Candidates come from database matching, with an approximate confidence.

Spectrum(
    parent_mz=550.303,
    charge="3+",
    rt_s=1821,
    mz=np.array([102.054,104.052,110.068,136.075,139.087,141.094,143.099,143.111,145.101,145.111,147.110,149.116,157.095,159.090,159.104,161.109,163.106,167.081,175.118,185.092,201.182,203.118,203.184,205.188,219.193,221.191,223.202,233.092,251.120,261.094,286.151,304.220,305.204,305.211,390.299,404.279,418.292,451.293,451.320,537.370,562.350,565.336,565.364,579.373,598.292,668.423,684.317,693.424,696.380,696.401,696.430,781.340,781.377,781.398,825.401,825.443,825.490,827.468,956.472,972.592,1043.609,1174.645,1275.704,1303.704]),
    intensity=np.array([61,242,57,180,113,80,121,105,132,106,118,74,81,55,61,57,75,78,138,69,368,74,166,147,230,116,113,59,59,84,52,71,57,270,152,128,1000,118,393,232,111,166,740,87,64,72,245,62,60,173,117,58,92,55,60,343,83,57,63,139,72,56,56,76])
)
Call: (itraq8)-LFMEMNQK(itraq8)
Estimated probability: 99%
Not ruled out: nothing close
Modified residues: an iTRAQ 8-plex tag on the N-terminus and an iTRAQ 8-plex tag on K8; Theoretical neutral mass: 1647.8938 Da; Intensity explained: 44%; Bond coverage: 7 of 7; Precursor neutral mass: 1647.887 Da; Residues whose order the peaks leave open: none
Assignments: 451.32 = y1 | 579.37 = y2 | 693.42 = y3 | 418.29 = b1 | 565.36 = b2 | 696.40 = b3 | 825.44 = b4 | 956.47 = b5 | 562.35 = y2-17 | 390.30 = a1 | 537.37 = a2 | 668.42 = a3 | 102.05 = imm. E | 104.05 = imm. M | 305.21 = intact tag

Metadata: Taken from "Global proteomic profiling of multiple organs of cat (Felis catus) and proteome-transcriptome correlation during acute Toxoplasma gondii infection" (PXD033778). Organism(s): Felis catus. The sample: time: 7 days post-infection. Digestion was done with trypsin. Acquired on TripleTOF 5600.